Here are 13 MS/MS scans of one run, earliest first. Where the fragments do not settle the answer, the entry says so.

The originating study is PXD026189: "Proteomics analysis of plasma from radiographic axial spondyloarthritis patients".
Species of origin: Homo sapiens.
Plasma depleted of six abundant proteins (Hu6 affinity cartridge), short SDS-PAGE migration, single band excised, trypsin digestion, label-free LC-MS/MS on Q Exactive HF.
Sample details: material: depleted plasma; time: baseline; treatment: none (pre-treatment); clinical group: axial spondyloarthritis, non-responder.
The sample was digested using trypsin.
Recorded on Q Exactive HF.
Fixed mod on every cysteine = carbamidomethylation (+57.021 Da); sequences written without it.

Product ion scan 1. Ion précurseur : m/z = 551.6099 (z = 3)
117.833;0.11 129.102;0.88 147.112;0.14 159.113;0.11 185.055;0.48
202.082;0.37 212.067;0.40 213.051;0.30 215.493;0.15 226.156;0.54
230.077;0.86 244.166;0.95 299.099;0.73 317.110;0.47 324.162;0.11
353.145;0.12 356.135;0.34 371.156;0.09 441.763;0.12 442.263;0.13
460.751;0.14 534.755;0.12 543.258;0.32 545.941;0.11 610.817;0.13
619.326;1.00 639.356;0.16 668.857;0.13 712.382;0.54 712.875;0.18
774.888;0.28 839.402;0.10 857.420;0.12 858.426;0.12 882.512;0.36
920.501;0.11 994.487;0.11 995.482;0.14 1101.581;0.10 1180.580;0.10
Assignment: DNSVHW(+31.99)ERPQKPK
Conf.: 85%
Modified residues: dioxidation on W6; Error: +0.7 ppm; Observed mass: 1651.808 Da
Peak assignments: 147.112 (y_1); 244.166 (y_2); 882.512 (y_7); 441.763 (y_7^2); 619.326 (y_9^2); 668.857 (y_10^2); 712.382 (y_11^2); 230.077 (b_2); 317.110 (b_3); 129.102 (y_1-H2O); 226.156 (y_2-H2O); 610.817 (y_9-NH3^2); 212.067 (b_2-H2O); 213.051 (b_2-NH3); 299.099 (b_3-H2O); 202.082 (a_2); 545.941 (p-NH3^3); 356.135 (HW(+31.99) internal); 442.263 (y_7^2 13C)

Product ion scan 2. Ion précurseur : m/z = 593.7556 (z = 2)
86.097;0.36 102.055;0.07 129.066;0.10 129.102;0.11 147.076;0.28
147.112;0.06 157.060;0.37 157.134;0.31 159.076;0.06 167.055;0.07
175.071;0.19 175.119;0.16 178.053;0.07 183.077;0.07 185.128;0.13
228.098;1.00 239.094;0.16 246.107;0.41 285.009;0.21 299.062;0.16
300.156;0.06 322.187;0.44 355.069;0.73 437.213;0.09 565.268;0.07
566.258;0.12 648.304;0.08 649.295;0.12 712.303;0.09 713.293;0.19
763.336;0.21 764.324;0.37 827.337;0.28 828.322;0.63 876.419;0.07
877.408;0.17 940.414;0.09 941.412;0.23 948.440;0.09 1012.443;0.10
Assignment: SSALDM(+15.99)EN(+0.98)FR
Conf.: 99%
Modified residues: oxidation on M6 and deamidation on N8; Error: -0.5 ppm; Observed mass: 1185.497 Da
Peak assignments: 175.119 (y_1); 322.187 (y_2); 437.213 (y_3); 566.258 (y_4); 713.293 (y_5); 828.322 (y_6); 941.412 (y_7); 1012.443 (y_8); 175.071 (b_2); 246.107 (b_3); 649.295 (y_5-CH4SO); 764.324 (y_6-CH4SO); 877.408 (y_7-CH4SO); 948.440 (y_8-CH4SO); 157.060 (b_2-H2O); 228.098 (b_3-H2O); 147.076 (a_2); 157.134 (AL-CO internal); 159.076 (SA internal); 185.128 (AL internal); 300.156 (ALD internal); 86.097 (immonium L/I); 102.055 (immonium E)

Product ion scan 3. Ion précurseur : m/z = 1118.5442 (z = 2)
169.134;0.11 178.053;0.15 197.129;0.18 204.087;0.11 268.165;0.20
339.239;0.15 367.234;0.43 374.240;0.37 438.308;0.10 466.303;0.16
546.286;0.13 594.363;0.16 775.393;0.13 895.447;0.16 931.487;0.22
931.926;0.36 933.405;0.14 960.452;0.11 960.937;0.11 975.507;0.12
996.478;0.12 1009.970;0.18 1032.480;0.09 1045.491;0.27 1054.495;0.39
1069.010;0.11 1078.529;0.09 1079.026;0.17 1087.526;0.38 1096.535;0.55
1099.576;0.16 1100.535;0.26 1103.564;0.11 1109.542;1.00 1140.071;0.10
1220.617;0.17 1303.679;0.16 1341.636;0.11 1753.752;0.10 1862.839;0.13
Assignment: VPVAVQGEDTVQSLTQGDGVAK with a calcium ion in place of two protons (+37.947 Da) (unlocalised)
Conf.: 90%
Observed mass: 2235.074 Da
Peak assignments: 374.240 (y_4); 546.286 (y_6); 775.393 (y_8); 975.507 (y_10); 1103.564 (y_11); 1303.679 (y_13); 1069.010 (y_21^2); 197.129 (b_2); 367.234 (b_4); 466.303 (b_5); 594.363 (b_6); 933.405 (b_9); 1862.839 (b_18); 1753.752 (y_17-NH3); 169.134 (a_2); 339.239 (a_4); 438.308 (a_5); 1109.542 (p-H2O^2); 268.165 (PVA internal)

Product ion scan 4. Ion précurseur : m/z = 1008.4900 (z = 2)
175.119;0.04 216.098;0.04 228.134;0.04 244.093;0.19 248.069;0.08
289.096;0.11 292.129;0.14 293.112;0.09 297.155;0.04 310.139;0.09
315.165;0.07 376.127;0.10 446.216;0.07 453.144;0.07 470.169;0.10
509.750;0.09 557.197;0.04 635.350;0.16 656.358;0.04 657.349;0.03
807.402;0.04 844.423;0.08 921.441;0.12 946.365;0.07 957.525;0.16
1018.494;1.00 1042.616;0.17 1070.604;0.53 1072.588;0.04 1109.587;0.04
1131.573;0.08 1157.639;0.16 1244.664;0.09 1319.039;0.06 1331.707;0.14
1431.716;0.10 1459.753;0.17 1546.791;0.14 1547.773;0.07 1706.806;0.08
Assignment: GMTRPLSTLISSSQSCQY
Conf.: 90%
Modified residues: only the fixed ones; Error: +10.0 ppm; Observed mass: 2014.965 Da; Termini: one end was not made by the enzyme
Peak assignments: 310.139 (y_2); 470.169 (y_3); 557.197 (y_4); 946.365 (y_8); 446.216 (b_4); 656.358 (b_6); 844.423 (b_8); 957.525 (b_9); 1070.604 (b_10); 1157.639 (b_11); 1244.664 (b_12); 1331.707 (b_13); 1459.753 (b_14); 1546.791 (b_15); 1706.806 (b_16); 292.129 (y_2-H2O); 293.112 (y_2-NH3); 453.144 (y_3-NH3); 657.349 (b_13-H2O^2); 216.098 (SQ internal); 248.069 (SC internal); 289.096 (CQ internal); 376.127 (QSC internal)

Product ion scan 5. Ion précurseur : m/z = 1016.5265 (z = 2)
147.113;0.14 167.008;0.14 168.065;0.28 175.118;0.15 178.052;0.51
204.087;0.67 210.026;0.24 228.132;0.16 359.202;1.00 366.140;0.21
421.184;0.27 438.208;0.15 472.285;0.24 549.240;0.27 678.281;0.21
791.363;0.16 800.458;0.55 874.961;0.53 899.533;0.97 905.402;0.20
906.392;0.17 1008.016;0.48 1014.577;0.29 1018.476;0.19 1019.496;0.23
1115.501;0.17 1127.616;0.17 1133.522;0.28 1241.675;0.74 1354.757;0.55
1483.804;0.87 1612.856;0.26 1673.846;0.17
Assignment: APDHQELNLDVSLQLPSR
Conf.: 99%
Modified residues: none; Error: -0.0 ppm; Observed mass: 2031.038 Da; Termini: one end was not made by the enzyme
Peak assignments: 175.118 (y_1); 359.202 (y_3); 472.285 (y_4); 800.458 (y_7); 899.533 (y_8); 1127.616 (y_10); 1241.675 (y_11); 1354.757 (y_12); 1483.804 (y_13); 874.961 (y_15^2); 421.184 (b_4); 549.240 (b_5); 678.281 (b_6); 791.363 (b_7); 905.402 (b_8); 1018.476 (b_9); 1133.522 (b_10); 1673.846 (b_15); 1115.501 (b_10-H2O); 1008.016 (p-NH3^2); 228.132 (LN internal)

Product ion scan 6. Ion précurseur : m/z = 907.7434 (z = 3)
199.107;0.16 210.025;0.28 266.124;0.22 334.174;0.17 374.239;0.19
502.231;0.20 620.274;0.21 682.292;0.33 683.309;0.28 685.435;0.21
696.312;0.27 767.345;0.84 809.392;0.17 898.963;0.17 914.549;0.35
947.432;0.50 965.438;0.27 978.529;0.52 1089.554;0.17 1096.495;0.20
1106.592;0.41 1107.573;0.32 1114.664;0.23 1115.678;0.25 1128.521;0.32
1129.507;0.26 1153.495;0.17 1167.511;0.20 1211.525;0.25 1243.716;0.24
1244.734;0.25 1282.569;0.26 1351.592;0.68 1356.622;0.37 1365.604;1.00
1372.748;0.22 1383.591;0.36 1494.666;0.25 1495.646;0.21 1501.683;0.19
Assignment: none found
Observed mass: 2720.208 Da

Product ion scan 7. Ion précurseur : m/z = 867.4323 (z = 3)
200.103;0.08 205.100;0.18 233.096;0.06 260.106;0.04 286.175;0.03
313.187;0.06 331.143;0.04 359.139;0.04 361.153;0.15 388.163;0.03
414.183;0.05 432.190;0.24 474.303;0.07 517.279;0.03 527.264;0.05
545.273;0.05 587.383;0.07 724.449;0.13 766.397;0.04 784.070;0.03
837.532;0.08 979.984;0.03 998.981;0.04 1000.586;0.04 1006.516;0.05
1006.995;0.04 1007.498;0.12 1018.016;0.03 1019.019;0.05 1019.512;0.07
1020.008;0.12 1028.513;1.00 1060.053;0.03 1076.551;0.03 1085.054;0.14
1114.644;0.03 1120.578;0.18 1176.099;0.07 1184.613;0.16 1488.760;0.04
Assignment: TMQALPYNTQGNS(-18.01)NNYLHLSVPR
Conf.: 15%
Other candidates: TMQALPYNTQGNSNNYLHLS(-18.01)VPR - 15%; TMQALPYNT(-18.01)QGNSNNYLHLSVPR - 10%
The site of the modification is ambiguous.
Observed mass: 2599.275 Da
Peak assignments, assuming the first: 979.984 (y_17^2); 1028.513 (y_18^2); 1085.054 (y_19^2); 1120.578 (y_20^2); 1184.613 (y_21^2); 233.096 (b_2); 361.153 (b_3); 432.190 (b_4); 545.273 (b_5); 1019.512 (y_18-H2O^2); 1020.008 (y_18-NH3^2); 1076.551 (y_19-NH3^2); 1176.099 (y_21-NH3^2); 414.183 (b_4-H2O); 527.264 (b_5-H2O); 205.100 (a_2); 200.103 (QA internal); 260.106 (MQ internal); 313.187 (QAL internal)

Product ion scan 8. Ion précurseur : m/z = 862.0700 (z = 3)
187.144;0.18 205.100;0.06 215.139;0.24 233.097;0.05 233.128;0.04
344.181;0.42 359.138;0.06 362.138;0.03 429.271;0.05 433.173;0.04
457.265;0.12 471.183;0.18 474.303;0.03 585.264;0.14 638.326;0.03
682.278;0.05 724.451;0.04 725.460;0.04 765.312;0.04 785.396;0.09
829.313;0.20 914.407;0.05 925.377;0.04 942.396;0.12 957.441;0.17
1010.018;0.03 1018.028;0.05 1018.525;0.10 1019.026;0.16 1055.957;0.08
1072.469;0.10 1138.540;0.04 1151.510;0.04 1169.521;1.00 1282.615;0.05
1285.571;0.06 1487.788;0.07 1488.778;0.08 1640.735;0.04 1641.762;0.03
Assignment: none found
Observed mass: 2583.188 Da

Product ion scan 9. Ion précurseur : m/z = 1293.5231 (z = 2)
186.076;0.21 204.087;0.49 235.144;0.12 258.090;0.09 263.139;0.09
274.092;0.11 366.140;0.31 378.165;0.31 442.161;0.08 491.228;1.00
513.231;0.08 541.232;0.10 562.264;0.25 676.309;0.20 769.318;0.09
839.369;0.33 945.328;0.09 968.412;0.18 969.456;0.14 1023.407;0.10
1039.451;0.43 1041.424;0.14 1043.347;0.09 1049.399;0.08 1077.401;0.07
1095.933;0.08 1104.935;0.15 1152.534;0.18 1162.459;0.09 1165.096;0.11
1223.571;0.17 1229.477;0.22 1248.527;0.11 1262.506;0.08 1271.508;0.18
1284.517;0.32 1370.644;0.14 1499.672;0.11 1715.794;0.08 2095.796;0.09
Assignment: VYDYYETDEFAIAEYNAPCSK plus a potassium ion in place of a proton (+37.956 Da), site not determined
Conf.: 90%
Observed mass: 2585.032 Da
Peak assignments: 491.228 (y_4); 562.264 (y_5); 676.309 (y_6); 839.369 (y_7); 968.412 (y_8); 1039.451 (y_9); 1152.534 (y_10); 1223.571 (y_11); 1370.644 (y_12); 769.318 (y_13^2); 1023.407 (y_17^2); 1104.935 (y_18^2); 1162.459 (y_19^2); 263.139 (b_2); 378.165 (b_3); 541.232 (b_4); 1049.399 (b_8); 2095.796 (b_17); 1095.933 (y_18-H2O^2); 235.144 (a_2); 513.231 (a_4); 1284.517 (p-H2O^2); 258.090 (PC internal); 442.161 (YDY internal)

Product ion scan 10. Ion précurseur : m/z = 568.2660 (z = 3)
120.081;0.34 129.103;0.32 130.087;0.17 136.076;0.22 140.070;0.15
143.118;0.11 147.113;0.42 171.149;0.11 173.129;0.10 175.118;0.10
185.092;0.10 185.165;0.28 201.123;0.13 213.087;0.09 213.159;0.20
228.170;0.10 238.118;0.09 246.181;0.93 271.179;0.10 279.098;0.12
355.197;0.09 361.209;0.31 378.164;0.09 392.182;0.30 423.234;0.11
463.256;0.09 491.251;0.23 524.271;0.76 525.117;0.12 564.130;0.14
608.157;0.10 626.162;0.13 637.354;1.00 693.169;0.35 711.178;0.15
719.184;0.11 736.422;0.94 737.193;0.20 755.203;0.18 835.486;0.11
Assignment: ETAVDGELVVLYDVK plus an iron(III) ion in place of three protons (+52.911 Da), site not determined
Conf.: 90%
Observed mass: 1701.776 Da
Peak assignments: 147.113 (y_1); 246.181 (y_2); 361.209 (y_3); 524.271 (y_4); 637.354 (y_5); 736.422 (y_6); 835.486 (y_7); 626.162 (b_6); 755.203 (b_7); 129.103 (y_1-H2O); 130.087 (y_1-NH3); 228.170 (y_2-H2O); 213.087 (b_2-H2O); 608.157 (b_6-H2O); 737.193 (b_7-H2O); 185.165 (LV-CO internal); 213.159 (LV internal); 279.098 (YD internal); 378.164 (YDV internal); 392.182 (LYD internal); 491.251 (VLYD internal); 136.076 (immonium Y)

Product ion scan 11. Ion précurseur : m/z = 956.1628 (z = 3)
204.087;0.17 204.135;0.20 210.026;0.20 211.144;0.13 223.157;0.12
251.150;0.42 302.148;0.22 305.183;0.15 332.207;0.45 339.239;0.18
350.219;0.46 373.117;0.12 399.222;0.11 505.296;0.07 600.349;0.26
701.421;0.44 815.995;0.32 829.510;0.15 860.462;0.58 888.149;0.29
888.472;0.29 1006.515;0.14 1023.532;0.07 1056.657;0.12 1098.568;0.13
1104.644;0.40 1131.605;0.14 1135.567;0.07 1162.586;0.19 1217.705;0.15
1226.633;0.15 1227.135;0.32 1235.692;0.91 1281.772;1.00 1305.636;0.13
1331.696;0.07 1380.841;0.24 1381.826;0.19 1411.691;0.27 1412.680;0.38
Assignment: GFPIKEDFLEQ(+0.98)SEQLFGAKPVSLTGK
Conf.: 80%
Observed mass: 2865.467 Da
Peak assignments: 204.135 (y_2); 305.183 (y_3); 505.296 (y_5); 701.421 (y_7); 829.510 (y_8); 1104.644 (y_11); 1217.705 (y_12); 1162.586 (y_21^2); 1226.633 (y_22^2); 1331.696 (y_24^2); 302.148 (b_3); 1305.636 (b_11); 600.349 (y_12-H2O^2); 339.239 (PIK internal); 1227.135 (y_22^2 13C)

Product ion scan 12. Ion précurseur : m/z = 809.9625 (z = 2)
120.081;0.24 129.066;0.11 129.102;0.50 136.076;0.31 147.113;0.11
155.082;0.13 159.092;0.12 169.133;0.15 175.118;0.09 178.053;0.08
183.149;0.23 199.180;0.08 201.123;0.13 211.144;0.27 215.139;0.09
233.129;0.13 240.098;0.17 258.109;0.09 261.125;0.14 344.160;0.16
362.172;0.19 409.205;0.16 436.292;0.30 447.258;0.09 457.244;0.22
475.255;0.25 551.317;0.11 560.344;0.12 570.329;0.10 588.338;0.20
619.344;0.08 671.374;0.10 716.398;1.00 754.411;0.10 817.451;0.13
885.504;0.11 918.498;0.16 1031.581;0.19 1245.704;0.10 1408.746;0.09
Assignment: LPYTIITTPPLKDF
Conf.: 99%
Modified residues: none; Error: +5.3 ppm; Observed mass: 1617.910 Da; Termini: one end was not made by the enzyme
Peak assignments: 409.205 (y_3); 619.344 (y_5); 716.398 (y_6); 817.451 (y_7); 918.498 (y_8); 1031.581 (y_9); 1245.704 (y_11); 1408.746 (y_12); 211.144 (b_2); 475.255 (b_4); 588.338 (b_5); 457.244 (b_4-H2O); 570.329 (b_5-H2O); 885.504 (b_8-H2O); 183.149 (a_2); 447.258 (a_4); 560.344 (a_5); 215.139 (TI internal); 233.129 (PY-CO internal); 261.125 (PY internal); 344.160 (PYT-H2O internal); 362.172 (PYT internal); 436.292 (PPLK internal); 551.317 (PPLKD internal); 120.081 (immonium F); 136.076 (immonium Y)

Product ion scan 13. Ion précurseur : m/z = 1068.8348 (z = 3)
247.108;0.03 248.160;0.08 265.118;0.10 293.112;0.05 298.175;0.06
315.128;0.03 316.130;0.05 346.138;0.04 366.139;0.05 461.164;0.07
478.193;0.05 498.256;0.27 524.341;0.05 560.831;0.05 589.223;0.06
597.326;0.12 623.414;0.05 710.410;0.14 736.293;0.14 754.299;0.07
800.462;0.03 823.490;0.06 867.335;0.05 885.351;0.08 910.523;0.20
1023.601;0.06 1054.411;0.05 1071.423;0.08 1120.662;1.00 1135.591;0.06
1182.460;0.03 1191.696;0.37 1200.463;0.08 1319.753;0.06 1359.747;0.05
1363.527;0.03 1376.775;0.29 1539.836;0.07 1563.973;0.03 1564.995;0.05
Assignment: EYANQ(+0.98)FMWEYSTNYGQAPLSLLVSYTK
Conf.: 75%
Other candidates: EYAN(+0.98)QFMWEYSTNYGQAPLSLLVSYTK - 25%
The site of the modification is ambiguous.
Observed mass: 3203.483 Da
Peak assignments, assuming the first: 248.160 (y_2); 498.256 (y_4); 597.326 (y_5); 710.410 (y_6); 823.490 (y_7); 910.523 (y_8); 1023.601 (y_9); 1120.662 (y_10); 560.831 (y_10^2); 1191.696 (y_11); 1319.753 (y_12); 1376.775 (y_13); 1539.836 (y_14); 293.112 (b_2); 478.193 (b_4); 754.299 (b_6); 885.351 (b_7); 1071.423 (b_8); 1200.463 (b_9); 1363.527 (b_10); 1359.747 (y_13-NH3); 346.138 (b_3-H2O); 461.164 (b_4-NH3); 589.223 (b_5-H2O); 736.293 (b_6-H2O); 867.335 (b_7-H2O); 1182.460 (b_9-H2O); 265.118 (a_2); 298.175 (PLS internal); 315.128 (ANQ(+0.98) internal); 316.130 (WE internal); 524.341 (PLSLL internal); 623.414 (PLSLLV internal)